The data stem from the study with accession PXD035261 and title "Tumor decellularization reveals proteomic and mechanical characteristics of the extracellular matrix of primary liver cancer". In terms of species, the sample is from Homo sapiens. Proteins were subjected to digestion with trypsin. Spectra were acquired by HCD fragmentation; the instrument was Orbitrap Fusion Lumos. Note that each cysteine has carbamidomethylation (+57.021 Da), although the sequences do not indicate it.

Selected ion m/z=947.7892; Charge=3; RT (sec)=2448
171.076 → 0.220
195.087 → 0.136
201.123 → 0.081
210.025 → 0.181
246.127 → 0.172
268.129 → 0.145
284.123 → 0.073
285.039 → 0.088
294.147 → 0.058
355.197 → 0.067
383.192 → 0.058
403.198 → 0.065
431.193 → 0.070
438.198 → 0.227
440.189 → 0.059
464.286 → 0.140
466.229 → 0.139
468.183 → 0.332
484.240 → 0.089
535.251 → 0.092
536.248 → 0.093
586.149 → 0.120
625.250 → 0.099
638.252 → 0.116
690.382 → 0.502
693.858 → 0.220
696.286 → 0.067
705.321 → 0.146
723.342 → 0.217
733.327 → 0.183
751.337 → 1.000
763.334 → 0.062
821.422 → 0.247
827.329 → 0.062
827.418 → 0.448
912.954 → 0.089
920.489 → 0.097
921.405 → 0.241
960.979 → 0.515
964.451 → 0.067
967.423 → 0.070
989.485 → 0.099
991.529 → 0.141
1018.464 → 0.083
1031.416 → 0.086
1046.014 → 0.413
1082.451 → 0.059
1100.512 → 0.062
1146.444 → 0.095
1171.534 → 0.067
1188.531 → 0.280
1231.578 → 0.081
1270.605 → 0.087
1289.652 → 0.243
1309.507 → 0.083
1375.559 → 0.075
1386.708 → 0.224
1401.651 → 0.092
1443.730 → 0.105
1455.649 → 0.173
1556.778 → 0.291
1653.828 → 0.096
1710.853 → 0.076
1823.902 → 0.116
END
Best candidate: GHSGEP[Oxidation]GLP[Oxidation]GPP[Oxidation]GPP[Oxidation]GPP[Oxidation]GQAVMPEGFIK [more likely than not]
Measured neutral mass: 2840.346 Da
Marked peaks: 464.286 y4, 690.382 y6, 821.422 y7, 920.489 y8, 991.529 y9, 1289.652 y12, 1386.708 y13, 693.858 y13++, 1443.730 y14, 1556.778 y15, 1653.828 y16, 827.418 y16++, 1710.853 y17, 1823.902 y18, 960.979 y19++, 989.485 y20++, 1046.014 y21++, 195.087 b2, 468.183 b5, 638.252 b7, 751.337 b8, 921.405 b10, 1018.464 b11, 1188.531 b13, 1455.649 b16, 733.327 b8-H2O, 440.189 a5, 723.342 a8, 171.076 P[Oxidation]G internal, 268.129 P[Oxidation]GP internal, 284.123 PEG internal, 431.193 PEGF internal, 438.198 P[Oxidation]GPP[Oxidation]G internal, 535.251 P[Oxidation]GPP[Oxidation]GP internal